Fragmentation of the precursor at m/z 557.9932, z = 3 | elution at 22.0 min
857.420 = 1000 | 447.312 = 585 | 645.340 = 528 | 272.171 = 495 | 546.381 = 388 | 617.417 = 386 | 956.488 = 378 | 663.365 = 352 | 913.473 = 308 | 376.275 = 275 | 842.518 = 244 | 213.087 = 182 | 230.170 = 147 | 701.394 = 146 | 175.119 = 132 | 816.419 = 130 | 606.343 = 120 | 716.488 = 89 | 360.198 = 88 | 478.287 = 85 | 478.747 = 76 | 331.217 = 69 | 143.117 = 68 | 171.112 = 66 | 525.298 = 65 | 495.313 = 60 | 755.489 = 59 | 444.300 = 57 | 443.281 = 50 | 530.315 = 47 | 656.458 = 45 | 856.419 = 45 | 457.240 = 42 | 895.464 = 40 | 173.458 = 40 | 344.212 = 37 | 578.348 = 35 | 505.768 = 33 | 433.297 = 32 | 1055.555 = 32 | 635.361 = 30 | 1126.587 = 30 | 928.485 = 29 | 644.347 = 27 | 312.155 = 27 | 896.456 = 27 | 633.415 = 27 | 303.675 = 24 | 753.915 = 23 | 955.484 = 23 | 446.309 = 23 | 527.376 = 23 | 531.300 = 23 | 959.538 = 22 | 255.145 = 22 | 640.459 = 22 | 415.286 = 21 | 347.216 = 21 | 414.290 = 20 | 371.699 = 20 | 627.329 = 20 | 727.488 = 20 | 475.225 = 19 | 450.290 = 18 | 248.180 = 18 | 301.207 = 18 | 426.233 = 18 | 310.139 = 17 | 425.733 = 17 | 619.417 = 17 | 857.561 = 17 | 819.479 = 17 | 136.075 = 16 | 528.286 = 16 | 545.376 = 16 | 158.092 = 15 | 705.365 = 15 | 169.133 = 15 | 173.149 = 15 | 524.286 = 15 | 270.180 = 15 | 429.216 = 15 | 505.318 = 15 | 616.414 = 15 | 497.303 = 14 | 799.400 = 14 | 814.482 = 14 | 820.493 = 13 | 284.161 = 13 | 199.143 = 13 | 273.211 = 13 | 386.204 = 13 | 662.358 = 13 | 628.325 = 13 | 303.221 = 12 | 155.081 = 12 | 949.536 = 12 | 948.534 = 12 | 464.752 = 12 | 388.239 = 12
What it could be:
1) [TMT6plex]-NVSDPDVVAVAK[TMT6plex]: 0.99
Modified residues: a TMT 6/10/11-plex tag on the N-terminus and a TMT 6/10/11-plex tag on K12
Elemental formula: C68[13C]8H128N16[15N]2O23
Theoretical neutral mass: 1670.9609 Da
Share of listed intensity explained: 55%
Backbone bonds with an ion: 10 of 11
Observed mass: 1670.958 Da
Order not fixed by the main ion series: P5-D6
Matched peaks: b6 = 857.42; y2 = 447.31; b4 = 645.34; y3 = 546.38; y4 = 617.42; b7 = 956.49; y1 = 376.28; internal DP = 213.09; intact tag = 230.17; y10-H2O 2+ = 606.34; y5 = 716.49; internal VA-CO = 143.12; internal VA = 171.11; b2 = 443.28; b3 = 530.32; b1 = 344.21; b8 = 1055.56; b9 = 1126.59; internal PDV = 312.16; a2 = 415.29; b4-H2O = 627.33; internal VVA = 270.18; y8-H2O 2+ = 505.32; internal VV = 199.14

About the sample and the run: The biological source of the sample is Arabidopsis thaliana. Peptides were generated by digestion with trypsin. Mass spectrometer: Q Exactive. Fragmentation method: HCD.